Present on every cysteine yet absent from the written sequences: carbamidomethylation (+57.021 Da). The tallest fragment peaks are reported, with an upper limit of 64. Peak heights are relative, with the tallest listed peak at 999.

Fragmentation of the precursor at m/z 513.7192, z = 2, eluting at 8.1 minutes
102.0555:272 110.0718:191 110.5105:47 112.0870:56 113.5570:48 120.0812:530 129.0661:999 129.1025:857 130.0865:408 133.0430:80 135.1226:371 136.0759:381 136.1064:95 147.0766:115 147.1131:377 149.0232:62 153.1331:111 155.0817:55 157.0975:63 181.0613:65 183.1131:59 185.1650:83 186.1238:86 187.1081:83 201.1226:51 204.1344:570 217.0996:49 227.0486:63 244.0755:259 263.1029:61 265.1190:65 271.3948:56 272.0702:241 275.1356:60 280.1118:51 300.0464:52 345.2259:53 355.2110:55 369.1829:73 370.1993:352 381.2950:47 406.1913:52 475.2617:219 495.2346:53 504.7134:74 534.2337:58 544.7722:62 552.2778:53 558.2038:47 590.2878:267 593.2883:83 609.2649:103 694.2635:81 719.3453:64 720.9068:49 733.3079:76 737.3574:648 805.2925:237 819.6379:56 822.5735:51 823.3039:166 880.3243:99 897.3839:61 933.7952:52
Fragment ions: 147.1131 -> y1 +K, 204.1344 -> y2 +G, 475.2617 -> y4 +RD, 590.2878 -> y5 +D, 737.3574 -> y6 +F, 369.1829 -> y6++, 897.3839 -> y7 +C, 823.3039 -> b6, 880.3243 -> b7 +G, 129.1025 -> y1-H2O, 130.0865 -> y1-NH3, 186.1238 -> y2-H2O, 187.1081 -> y2-NH3, 719.3453 -> y6-H2O, 272.0702 -> b2-H2O, 805.2925 -> b6-H2O, 102.0555 -> a1, 504.7134 -> precursor-H2O++, 263.1029 -> int(FD), 534.2337 -> int(FDRD), 112.0870 -> immonium R-NH3, 120.0812 -> immonium F, 133.0430 -> immonium C(cam)
Candidates, best first:
#1 ECFDRDGK, 99%
PTMs: only the fixed ones | Formula: C41H63N13O16S | Protein match: Major vault protein (Mvp, Q9EQK5) | Organism: Mus musculus | Measured neutral mass: 1025.424 Da | Residues whose order the peaks leave open: R5-D6

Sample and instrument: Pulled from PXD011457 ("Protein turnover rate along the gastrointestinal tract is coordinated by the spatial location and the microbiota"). Source organism: Mus musculus. Conditions of this sample: treatment: germ-free. The sample was digested using trypsin. Dissociation method: HCD.